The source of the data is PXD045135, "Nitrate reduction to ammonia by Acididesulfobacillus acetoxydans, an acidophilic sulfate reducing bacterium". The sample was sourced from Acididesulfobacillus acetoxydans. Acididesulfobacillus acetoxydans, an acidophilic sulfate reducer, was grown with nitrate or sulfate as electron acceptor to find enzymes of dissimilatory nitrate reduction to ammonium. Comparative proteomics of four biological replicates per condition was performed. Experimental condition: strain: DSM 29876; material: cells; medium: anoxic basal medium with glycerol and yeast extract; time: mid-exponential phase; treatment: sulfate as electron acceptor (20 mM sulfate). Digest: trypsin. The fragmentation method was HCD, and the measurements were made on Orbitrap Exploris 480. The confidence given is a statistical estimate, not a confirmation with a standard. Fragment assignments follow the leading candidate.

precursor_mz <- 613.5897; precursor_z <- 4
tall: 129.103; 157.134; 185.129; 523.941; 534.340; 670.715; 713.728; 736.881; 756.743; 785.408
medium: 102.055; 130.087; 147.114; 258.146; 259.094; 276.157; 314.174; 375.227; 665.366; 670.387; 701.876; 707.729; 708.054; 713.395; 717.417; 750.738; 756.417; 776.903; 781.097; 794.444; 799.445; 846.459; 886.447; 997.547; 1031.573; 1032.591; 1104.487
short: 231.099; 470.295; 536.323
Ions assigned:
imm(E)	102.055
y1-18	129.103
y1-17	130.087
y1	147.114
a2	157.134
b2	185.129
y2-18	258.146
y2	276.157
b3	314.174
y3	375.227
y19^3	670.387
b13-18^2	701.876
y20^3	713.395
y7	717.417
y21^3	756.417
b15-18^2	794.444
y8	846.459
y10	1031.573
b9-18	1032.591
Plausible peptides:
  ALEEPLRQIANNAGKEGSVVVEK - very likely, 90%
PTMs: none
Theoretical neutral mass: 2450.3129 Da
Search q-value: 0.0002
Measured neutral mass: 2450.330 Da